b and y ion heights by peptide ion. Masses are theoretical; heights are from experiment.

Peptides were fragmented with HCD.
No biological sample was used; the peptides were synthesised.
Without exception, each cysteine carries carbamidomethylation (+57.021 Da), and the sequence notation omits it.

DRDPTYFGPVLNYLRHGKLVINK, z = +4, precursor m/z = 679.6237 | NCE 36
147.113:19 <y1>,
194.085:1 <b3^2+>,
261.156:46 <y2>,
272.135:6 <b2>,
293.135:4 <b5^2+>,
374.240:31 <y3>,
374.667:5 <b6^2+>,
386.258:1 <y7^2+>,
387.162:28 <b3>,
448.201:6 <b7^2+>,
454.787:1 <y8^2+>,
473.308:13 <y4>,
476.712:7 <b8^2+>,
484.215:4 <b4>,
485.625:2 <y12^3+>,
523.319:4 <y13^3+>,
525.238:5 <b9^2+>,
532.838:2 <y9^2+>,
556.342:1 <y14^3+>,
574.772:2 <b10^2+>,
585.263:77 <b5>,
586.392:9 <y5>,
588.693:42 <y15^3+>,
607.700:26 <y16^3+>,
656.723:5 <y17^3+>,
670.912:10 <y11^2+>,
710.701:1 <b18^3+>,
714.487:2 <y6>,
727.933:34 <y12^2+>,
748.326:100 <b6>,
771.509:4 <y7>,
784.475:50 <y13^2+>,
834.009:20 <y14^2+>,
882.536:37 <y15^2+>,
895.394:20 <b7>,
904.460:1 <b15^2+>,
908.568:2 <y8>,
911.047:46 <y16^2+>,
952.416:42 <b8>,
984.581:13 <y17^2+>,
1064.669:1 <y9>,
1066.112:2 <y18^2+>,
1148.537:3 <b10>,
1177.753:1 <y10>

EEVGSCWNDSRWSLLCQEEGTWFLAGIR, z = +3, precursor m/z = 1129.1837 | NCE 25
175.119:25 <y1>,
259.092:71 <b2>,
288.203:7 <y2>,
345.224:42 <y3>,
358.161:15 <b3>,
415.182:6 <b4>,
416.262:51 <y4>,
502.214:7 <b5>,
529.346:39 <y5>,
662.245:6 <b6>,
676.414:64 <y6>,
703.857:7 <y12^2+>,
783.872:21 <y13^2+>,
797.323:6 <b13^2+>,
840.414:8 <y14^2+>,
848.324:4 <b7>,
853.865:11 <b14^2+>,
862.493:50 <y7>,
910.407:14 <b15^2+>,
962.367:3 <b8>,
963.541:25 <y8>,
990.422:8 <b16^2+>,
1020.562:100 <y9>,
1054.452:12 <b17^2+>,
1077.394:3 <b9>,
1111.562:17 <y18^2+>,
1118.973:5 <b18^2+>,
1149.605:86 <y10>,
1155.078:42 <y19^2+>,
1183.494:5 <b19^2+>,
1212.005:3 <b20^2+>,
1212.592:19 <y20^2+>,
1269.613:38 <y21^2+>,
1278.648:62 <y11>,
1320.527:9 <b11>,
1362.653:34 <y22^2+>,
1406.706:34 <y12>,
1442.668:20 <y23^2+>,
1486.184:19 <y24^2+>,
1514.695:52 <y25^2+>,
1564.229:14 <y26^2+>,
1566.737:42 <y13>,
1593.639:4 <b13>,
1679.821:16 <y14>,
1819.807:12 <b15>

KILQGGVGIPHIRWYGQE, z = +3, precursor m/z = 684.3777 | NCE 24
148.060:18 <y1>,
242.186:11 <b2>,
276.119:5 <y2>,
333.140:6 <y3>,
355.270:6 <b3>,
377.235:4 <b8^2+>,
482.303:2 <b10^2+>,
483.329:3 <b4>,
496.204:3 <y4>,
544.767:3 <y8^2+>,
550.832:21 <b11^2+>,
593.294:100 <y9^2+>,
597.372:4 <b6>,
607.374:11 <b12^2+>,
682.283:3 <y5>,
696.440:4 <b7>,
753.462:25 <b8>,
756.391:3 <y13^2+>,
778.465:5 <b14^2+>,
784.902:22 <y14^2+>,
838.384:15 <y6>,
848.931:16 <y15^2+>,
859.996:15 <b15^2+>,
866.546:45 <b9>,
888.507:13 <b16^2+>,
905.473:55 <y16^2+>,
951.468:15 <y7>,
952.536:22 <b17^2+>,
962.015:24 <y17^2+>,
1088.527:4 <y8>,
1185.580:30 <y9>

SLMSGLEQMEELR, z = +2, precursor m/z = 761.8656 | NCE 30
175.119:28 <y1>,
201.123:62 <b2>,
288.203:16 <y2>,
332.164:11 <b3>,
417.246:14 <y3>,
419.196:7 <b4>,
476.217:2 <b5>,
546.288:19 <y4>,
589.301:6 <b6>,
596.287:5 <y10^2+>,
661.808:9 <y11^2+>,
677.329:29 <y5>,
805.387:47 <y6>,
934.430:79 <y7>,
1047.514:23 <y8>,
1104.535:62 <y9>,
1191.567:100 <y10>,
1322.608:35 <y11>

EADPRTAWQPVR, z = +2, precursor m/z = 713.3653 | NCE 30
175.119:2 <y1>,
371.240:1 <y3>,
499.299:1 <y4>,
555.812:100 <y9^2+>,
569.268:1 <b5>,
613.325:1 <y10^2+>,
648.844:1 <y11^2+>,
756.415:1 <y6>,
857.463:1 <y7>,
1055.490:1 <b9>,
1251.612:1 <b11>

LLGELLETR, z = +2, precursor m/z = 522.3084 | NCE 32
175.119:23 <y1>,
227.175:21 <b2>,
276.167:9 <y2>,
284.197:6 <b3>,
405.209:16 <y3>,
413.239:5 <b4>,
518.293:16 <y4>,
631.377:17 <y5>,
760.420:6 <y6>,
817.441:100 <y7>,
930.525:18 <y8>